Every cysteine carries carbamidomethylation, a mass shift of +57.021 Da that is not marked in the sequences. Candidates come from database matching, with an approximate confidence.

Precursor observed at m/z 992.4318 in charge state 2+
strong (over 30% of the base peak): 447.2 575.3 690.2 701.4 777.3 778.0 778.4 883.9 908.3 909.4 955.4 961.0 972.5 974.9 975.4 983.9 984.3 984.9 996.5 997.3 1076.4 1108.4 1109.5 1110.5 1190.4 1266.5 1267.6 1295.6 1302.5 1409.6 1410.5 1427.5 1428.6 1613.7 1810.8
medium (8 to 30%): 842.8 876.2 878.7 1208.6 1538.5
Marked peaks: 575.3 [y6], 777.3 [y8], 908.3 [y9], 447.2 [y4], 1108.4 [y11], 1076.4 [b10], 690.2 [y7], 1266.5 [y13], 984.3 [precursor-NH3^2], 1409.6 [b13], 1190.4 [b11-NH3], 842.8 [y16^2], 876.2 [b8]
Interpretation: SNVAWCSALSMSDGASNAR
Match confidence: 90%
Alternative assignments: none
Elemental formula: C79H126N26O30S2
Calculated monoisotopic mass: 1982.8575 Da
Explained intensity: 37%
Bonds covered: 8 of 18
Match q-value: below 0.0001
Protein: Phospholipase B-like (AB1Y20_002655, A0AB34J9S3)
Protein's organism: Prymnesium parvum
Order not shown by the fragments: S1-V3, A4-C6, S7-A8, L9-S10, G14-A15, S16-R19

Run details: Material from Prymnesium parvum was analysed. Conditions of this sample: strain: 12B1; material: lyophilized cell pellet; extract: tryptic peptides (urea/SDS lysate). Proteolysis: trypsin. How were the spectra acquired? On Orbitrap Fusion, using CID. Fragments were measured at unit resolution, so match them within 0.5 m/z.